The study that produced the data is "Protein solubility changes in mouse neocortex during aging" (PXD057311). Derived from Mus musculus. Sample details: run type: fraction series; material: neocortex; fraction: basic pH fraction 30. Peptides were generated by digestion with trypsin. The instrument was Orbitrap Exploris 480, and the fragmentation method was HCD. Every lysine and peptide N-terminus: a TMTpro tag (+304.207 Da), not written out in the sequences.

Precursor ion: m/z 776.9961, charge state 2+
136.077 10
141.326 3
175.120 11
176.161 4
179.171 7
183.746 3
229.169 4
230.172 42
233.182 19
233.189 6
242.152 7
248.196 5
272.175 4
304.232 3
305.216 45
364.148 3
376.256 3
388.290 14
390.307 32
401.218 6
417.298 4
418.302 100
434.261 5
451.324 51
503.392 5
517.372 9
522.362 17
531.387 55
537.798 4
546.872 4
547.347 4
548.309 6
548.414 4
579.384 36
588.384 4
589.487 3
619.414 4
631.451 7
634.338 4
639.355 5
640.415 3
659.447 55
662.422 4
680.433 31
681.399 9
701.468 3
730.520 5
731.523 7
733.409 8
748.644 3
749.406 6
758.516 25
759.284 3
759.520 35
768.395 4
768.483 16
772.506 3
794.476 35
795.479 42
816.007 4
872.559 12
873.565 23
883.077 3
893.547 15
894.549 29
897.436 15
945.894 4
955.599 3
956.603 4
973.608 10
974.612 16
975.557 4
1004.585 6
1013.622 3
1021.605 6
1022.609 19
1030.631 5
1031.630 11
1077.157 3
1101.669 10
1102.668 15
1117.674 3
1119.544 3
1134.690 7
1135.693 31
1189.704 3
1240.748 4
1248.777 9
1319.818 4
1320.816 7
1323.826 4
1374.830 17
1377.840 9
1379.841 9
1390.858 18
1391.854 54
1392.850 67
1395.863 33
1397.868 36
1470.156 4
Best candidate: LLQVNTGAK at M+1
How sure: 90%
Theoretical neutral mass: 1550.9641 Da
Explained intensity: 51%
Measured neutral mass: 1551.978 Da (M+1 peak)
Stretches of unproven order: none
Ion assignments:
  305.216 whole tag
  390.307 a1
  418.302 b1
  451.324 y1
  503.392 a2
  522.362 y2
  531.387 b2
  579.384 y3
  631.451 a3
  659.447 b3
  662.422 y4-H2O
  680.433 y4
  730.520 a4
  731.523 a4 M+1
  758.516 b4
  759.520 b4 M+1
  794.476 y5
  795.479 y5 M+1
  872.559 b5
  873.565 b5 M+1
  893.547 y6
  894.549 y6 M+1
  955.599 b6-H2O
  956.603 b6-H2O M+1
  973.608 b6
  1004.585 y7-NH3
  1021.605 y7
  1030.631 b7
  1101.669 b8
  1117.674 y8-NH3
  1134.690 y8
Probable co-eluting peptide: LIMQALGAK, charge 2, m/z 776.99; its peaks: b6 974.612, y7 1022.609, b7 1031.630, b8 1102.668, y8 1135.693